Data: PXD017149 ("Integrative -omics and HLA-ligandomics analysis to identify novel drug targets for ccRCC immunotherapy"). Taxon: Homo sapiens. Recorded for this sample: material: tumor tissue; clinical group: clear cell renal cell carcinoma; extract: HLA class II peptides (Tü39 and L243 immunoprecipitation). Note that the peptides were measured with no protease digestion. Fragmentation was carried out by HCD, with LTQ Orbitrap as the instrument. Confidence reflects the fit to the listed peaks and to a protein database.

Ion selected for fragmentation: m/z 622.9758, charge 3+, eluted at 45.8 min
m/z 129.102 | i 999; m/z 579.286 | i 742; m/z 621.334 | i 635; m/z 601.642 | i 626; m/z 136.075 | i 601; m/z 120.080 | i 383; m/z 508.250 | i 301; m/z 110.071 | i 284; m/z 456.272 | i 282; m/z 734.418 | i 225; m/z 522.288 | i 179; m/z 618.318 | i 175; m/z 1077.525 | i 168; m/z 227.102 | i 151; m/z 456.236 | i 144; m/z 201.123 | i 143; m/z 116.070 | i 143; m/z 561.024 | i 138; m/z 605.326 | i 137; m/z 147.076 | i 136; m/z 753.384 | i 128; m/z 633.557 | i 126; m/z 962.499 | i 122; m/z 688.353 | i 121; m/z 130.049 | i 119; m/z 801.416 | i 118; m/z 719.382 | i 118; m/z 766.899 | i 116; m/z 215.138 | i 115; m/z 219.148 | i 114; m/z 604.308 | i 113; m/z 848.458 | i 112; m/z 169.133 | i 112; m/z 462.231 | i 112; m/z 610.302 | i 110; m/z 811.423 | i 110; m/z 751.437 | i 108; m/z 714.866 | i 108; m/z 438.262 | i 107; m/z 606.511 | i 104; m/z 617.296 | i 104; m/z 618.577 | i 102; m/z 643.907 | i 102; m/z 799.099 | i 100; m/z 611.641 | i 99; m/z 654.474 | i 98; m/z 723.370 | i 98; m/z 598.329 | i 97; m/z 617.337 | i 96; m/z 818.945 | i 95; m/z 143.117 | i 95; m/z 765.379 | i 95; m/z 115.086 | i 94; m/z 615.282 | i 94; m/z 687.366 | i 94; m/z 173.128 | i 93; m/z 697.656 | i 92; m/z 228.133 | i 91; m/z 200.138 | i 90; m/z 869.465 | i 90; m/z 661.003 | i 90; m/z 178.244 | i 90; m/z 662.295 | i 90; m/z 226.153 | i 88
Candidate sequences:
1. GERAM(+15.99)TKDNNLLGRFE (0.90)
Chemical formula: C77H127N25O27S
Precursor mass error: +0.1 ppm
Matched intensity: 28%
Order taken from the database: G1-T6, G13-E16
Fragment assignments:
m/z 120.08: Imm-F
m/z 130.05: y1-H2O
m/z 508.25: y4
m/z 601.64: p-CH4SO^3
m/z 604.31: y5-NH3
m/z 615.28: b11-NH3^2
m/z 617.30: p-NH3^3
m/z 621.33: y5
m/z 662.30: b6
m/z 734.42: y6
m/z 848.46: y7
m/z 962.50: y8
m/z 1077.53: y9